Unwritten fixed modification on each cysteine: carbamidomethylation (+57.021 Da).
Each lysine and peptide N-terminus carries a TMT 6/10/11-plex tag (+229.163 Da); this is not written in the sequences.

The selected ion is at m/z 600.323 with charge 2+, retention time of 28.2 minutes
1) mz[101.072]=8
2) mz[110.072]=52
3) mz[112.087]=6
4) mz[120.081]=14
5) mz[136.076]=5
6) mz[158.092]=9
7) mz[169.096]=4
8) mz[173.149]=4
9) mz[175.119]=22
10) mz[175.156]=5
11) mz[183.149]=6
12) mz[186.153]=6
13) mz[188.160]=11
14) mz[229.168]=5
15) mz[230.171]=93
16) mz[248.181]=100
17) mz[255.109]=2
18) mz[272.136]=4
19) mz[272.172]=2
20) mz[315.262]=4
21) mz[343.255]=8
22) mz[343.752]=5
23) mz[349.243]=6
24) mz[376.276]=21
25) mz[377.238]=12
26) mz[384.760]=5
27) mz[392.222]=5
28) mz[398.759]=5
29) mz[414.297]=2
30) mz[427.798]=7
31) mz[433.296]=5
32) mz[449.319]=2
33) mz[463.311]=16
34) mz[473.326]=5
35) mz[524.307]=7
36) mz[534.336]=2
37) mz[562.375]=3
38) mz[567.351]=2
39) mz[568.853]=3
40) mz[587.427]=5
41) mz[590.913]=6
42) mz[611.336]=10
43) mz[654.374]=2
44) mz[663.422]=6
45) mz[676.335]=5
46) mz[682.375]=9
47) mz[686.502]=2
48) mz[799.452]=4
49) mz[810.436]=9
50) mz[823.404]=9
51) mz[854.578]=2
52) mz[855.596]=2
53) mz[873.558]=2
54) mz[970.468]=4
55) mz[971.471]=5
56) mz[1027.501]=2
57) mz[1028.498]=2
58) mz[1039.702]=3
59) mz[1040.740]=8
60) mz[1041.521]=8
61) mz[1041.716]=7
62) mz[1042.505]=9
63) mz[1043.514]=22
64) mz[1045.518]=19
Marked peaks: 230.171 [intact tag] | 175.119 [y1] | 120.081 [Imm-F] | 377.238 [b1] | 611.336 [b3] | 158.092 [y1-NH3] | 823.404 [y7] | 810.436 [b5] | 682.375 [b4] | 101.072 [Imm-Q] | 524.307 [b2] | 349.243 [a1] | 112.087 [Imm-R-NH3] | 676.335 [y6] | 272.136 [y2-NH3]
First choice: FFSAQTNR
Reliability: near certain
Alternatives: nothing close
Chemical formula: C51[13C]4H83N14[15N]O15; Monoisotopic mass: 1198.6298 Da; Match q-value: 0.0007; Protein: Kallistatin (SERPINA4, P29622); Residues: 387-394; Protein's organism: Homo sapiens; Measured neutral mass: 1198.631 Da; Residues the ladder does not order: T6-N7

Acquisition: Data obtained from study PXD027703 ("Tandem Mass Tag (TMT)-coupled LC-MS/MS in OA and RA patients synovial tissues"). The material is from Homo sapiens. Conditions of this sample: run type: fraction series; material: synovial tissue; mixed groups: rheumatoid arthritis pools and osteoarthritis pools; extract: high pH reversed-phase peptide fraction. Enzyme: trypsin. How were the spectra acquired? On Q Exactive, using HCD.